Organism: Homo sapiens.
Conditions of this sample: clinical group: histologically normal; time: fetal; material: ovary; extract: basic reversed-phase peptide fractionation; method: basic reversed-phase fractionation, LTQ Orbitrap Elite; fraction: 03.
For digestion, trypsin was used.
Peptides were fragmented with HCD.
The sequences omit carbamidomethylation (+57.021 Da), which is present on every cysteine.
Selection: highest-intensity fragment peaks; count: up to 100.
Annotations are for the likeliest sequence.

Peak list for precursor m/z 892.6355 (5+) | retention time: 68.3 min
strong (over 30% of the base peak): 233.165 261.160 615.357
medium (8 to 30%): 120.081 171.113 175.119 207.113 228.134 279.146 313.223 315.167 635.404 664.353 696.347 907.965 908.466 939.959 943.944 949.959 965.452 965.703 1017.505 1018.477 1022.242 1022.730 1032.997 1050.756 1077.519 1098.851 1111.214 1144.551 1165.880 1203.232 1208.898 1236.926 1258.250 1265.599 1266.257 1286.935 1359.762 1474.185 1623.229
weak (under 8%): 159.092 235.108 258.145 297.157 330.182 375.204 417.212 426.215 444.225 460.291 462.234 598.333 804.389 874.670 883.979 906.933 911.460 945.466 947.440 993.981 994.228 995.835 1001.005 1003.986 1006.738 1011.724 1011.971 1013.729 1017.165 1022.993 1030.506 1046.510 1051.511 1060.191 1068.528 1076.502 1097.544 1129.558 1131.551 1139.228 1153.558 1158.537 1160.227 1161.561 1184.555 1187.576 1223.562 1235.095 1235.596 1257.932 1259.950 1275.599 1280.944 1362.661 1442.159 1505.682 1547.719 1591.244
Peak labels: immonium F = 120.081, immonium W = 159.092, internal IG = 171.113, y1 = 175.119, internal SF-CO = 207.113, internal IGG = 228.134, a2 = 233.165, internal SF = 235.108, internal GLS = 258.145, b2 = 261.160, internal GGLS = 315.167, internal FIGG = 375.204, y5-NH3 = 598.333, y5 = 615.357, y11-CH4SO++ = 664.353, y11++ = 696.347, y13++ = 804.389, y16-CH4SO++ = 907.965, y16-CH4SO++ 13C = 908.466, y15++ = 911.460, y16++ = 939.959, y17-CH4SO++ = 1001.005, y25+++ = 1017.165, y25+++ 13C = 1017.505, y17++ = 1032.997, y26+++ = 1060.191, y19-CH4SO++ = 1129.558, y19++ = 1161.561, y29+++ = 1165.880, y30+++ = 1208.898, y20++ = 1235.095, y20++ 13C = 1235.596, y31+++ = 1257.932, y32+++ = 1286.935, y35+++ = 1362.661
Candidate peptides:
  LFIGGLSFETTDESLRSHFEQWGTLTDCVVM(ox)RDPNTKR (confidence 90%)
PTMs: oxidation on M31 | Calculated mass: 4458.1373 Da | Precursor error: +0.9 ppm | Cleavages seen: 17 of 37 | Precursor neutral mass: 4458.141 Da | Order not shown by the fragments: L1-F2, G4-L6, T10-D12, S14-H18, E20-Q21, T24-L25, T26-D27, C28-D33, P34-K37